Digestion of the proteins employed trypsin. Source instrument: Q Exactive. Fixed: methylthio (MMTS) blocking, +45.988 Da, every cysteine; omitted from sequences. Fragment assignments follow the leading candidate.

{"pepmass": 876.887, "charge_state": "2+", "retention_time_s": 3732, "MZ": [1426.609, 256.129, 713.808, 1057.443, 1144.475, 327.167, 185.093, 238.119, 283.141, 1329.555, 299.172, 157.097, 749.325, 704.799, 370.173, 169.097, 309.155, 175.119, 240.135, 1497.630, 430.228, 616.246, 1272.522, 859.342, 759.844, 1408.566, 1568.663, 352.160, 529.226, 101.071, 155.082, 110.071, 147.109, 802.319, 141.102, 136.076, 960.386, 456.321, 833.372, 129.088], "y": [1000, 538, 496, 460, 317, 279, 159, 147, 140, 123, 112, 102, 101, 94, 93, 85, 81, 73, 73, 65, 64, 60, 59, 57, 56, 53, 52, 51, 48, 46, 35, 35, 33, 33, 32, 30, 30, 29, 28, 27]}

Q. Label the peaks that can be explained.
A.
101.071  imm. Q
136.076  imm. Y
141.102  int(PA-CO)
155.082  int(PG)
157.097  a2
169.097  int(PA)
175.119  y1
185.093  b2
238.119  b3-H2O
240.135  int(PAA)
256.129  b3
283.141  int(PGQ)
299.172  a4
309.155  b4-H2O
327.167  b4
370.173  int(PGQS)
529.226  y9^2
704.799  y13-H2O^2
713.808  y13^2
749.325  y14^2
802.319  y6
833.372  y16^2
859.342  y7
960.386  y8
1057.443  y9
1144.475  y10
1272.522  y11
1329.555  y12
1426.609  y13

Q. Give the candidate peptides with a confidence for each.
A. SPAAPGQSPTGSVCYER
Confidence: confident, 99%
Not ruled out: none close

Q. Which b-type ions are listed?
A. b2, b3 and b4.